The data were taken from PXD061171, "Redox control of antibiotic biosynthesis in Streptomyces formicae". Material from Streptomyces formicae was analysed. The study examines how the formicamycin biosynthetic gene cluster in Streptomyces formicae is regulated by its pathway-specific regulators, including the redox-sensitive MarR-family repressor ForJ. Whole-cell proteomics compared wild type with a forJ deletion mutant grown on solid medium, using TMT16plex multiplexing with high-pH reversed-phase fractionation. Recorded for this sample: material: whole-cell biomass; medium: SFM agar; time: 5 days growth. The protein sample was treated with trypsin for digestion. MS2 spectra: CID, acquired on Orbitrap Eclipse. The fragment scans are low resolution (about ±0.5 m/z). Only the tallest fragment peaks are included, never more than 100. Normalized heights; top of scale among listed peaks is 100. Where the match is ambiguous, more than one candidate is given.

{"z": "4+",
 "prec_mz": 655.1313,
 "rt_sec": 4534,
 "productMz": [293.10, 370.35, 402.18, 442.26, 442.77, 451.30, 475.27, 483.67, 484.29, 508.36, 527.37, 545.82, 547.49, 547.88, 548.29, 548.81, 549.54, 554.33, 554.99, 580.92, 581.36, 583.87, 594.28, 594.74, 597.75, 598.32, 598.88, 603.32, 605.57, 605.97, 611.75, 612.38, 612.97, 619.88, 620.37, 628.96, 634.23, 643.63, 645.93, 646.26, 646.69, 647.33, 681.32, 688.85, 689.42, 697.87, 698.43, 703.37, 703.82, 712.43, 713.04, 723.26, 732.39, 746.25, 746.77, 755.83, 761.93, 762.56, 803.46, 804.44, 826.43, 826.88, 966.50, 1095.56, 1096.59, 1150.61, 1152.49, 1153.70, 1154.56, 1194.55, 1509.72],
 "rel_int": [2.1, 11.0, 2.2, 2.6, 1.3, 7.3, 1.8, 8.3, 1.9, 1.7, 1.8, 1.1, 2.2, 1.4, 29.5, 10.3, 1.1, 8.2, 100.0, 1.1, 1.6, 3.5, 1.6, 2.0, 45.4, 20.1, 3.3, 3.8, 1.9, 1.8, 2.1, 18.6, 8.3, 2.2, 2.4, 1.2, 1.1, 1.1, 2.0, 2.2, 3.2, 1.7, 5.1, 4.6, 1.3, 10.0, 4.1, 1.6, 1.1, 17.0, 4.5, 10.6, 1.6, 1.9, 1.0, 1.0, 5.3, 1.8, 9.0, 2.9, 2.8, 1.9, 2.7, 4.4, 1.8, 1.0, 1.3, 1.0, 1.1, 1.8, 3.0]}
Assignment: (tmtpro)-EINAAYEVLSDPQK(tmtpro)K(tmtpro)
ID confidence: near certain
Could also be: none close
Modifications: a TMTpro tag on the N-terminus, a TMTpro tag on K14 and a TMTpro tag on K15 | Theoretical neutral mass: 2616.4945 Da | Bond coverage: 9 of 14 | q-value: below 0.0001 | From protein: Chaperone protein DnaJ (dnaJ, A0ABY3WR11) | Order not shown by the fragments: E1-I2, N3-A5, L9-S10, P12-Q13
Labelled peaks: 442.26 -> y2 2+ | 451.30 -> y1 | 483.67 -> b6 2+ | 547.49 -> b2 | 548.29 -> b7 2+ | 554.99 -> y4 2+ | 597.75 -> b8 2+ | 612.38 -> y5 2+ | 688.85 -> b10-H2O 2+ | 697.87 -> b10 2+ | 712.43 -> y7 2+ | 761.93 -> y8 2+ | 803.46 -> b5 | 804.44 -> b5 iso1 | 826.43 -> y9 2+ | 966.50 -> b6 | 1095.56 -> b7 | 1096.59 -> b7 iso1 | 1509.72 -> b11